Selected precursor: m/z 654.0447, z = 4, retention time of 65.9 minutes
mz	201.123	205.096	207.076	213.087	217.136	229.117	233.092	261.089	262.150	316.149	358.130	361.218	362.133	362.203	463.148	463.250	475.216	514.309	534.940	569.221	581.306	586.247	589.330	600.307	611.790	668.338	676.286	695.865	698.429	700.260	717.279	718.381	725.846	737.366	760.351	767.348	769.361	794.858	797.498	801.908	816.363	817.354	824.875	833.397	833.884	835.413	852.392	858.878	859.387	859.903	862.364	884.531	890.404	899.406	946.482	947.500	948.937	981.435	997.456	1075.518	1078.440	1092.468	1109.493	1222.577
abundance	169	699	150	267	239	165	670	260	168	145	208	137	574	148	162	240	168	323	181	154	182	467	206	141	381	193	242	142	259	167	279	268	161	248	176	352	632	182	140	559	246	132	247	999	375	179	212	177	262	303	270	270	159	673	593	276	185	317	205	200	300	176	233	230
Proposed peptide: LDN(+0.98)NQMVMESDILQEDHHTSQK
Confidence: 60%
Alternative assignments: LDNN(+0.98)QMVMESDILQEDHHTSQK (confidence 25%); LDNNQ(+0.98)MVMESDILQEDHHTSQK (confidence 15%)
Species: Homo sapiens
Ion assignments (top candidate): 362.203 [y3] | 463.250 [y4] | 600.307 [y5] | 737.366 [y6] | 852.392 [y7] | 981.435 [y8] | 1109.493 [y9] | 1222.577 [y10] | 611.790 [y10^2] | 668.338 [y11^2] | 725.846 [y12^2] | 769.361 [y13^2] | 833.884 [y14^2] | 899.406 [y15^2] | 948.937 [y16^2] | 229.117 [b2] | 586.247 [b5] | 717.279 [b6] | 1092.468 [y9-17] | 760.351 [y13-18^2] | 824.875 [y14-18^2] | 890.404 [y15-18^2] | 569.221 [b5-17] | 700.260 [b6-17] | 201.123 [a2] | 316.149 [a3] | 463.148 [MESD internal]
Further peaks fit a co-eluting peptide: HVC(+57.02)QEIISEWDEQER, 3+, precursor 653.30. Ions: 676.286 [y5] | 767.348 [b6] | 862.364 [y6] | 1078.440 [y8]

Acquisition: Sample origin: Homo sapiens. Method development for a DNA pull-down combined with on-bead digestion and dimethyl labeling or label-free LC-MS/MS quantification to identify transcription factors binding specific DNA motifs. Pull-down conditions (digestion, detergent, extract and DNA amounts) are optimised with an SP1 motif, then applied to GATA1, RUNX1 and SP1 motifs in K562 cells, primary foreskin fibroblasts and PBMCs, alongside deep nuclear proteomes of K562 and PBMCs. Recorded for this sample: strain: K562; treatment: none (nuclear proteome); extract: nuclear extract, FASP digest; method: label-free, SAX fractionation; fraction: SAX pH 3. Proteins were cut into peptides with trypsin. Fragmentation by HCD.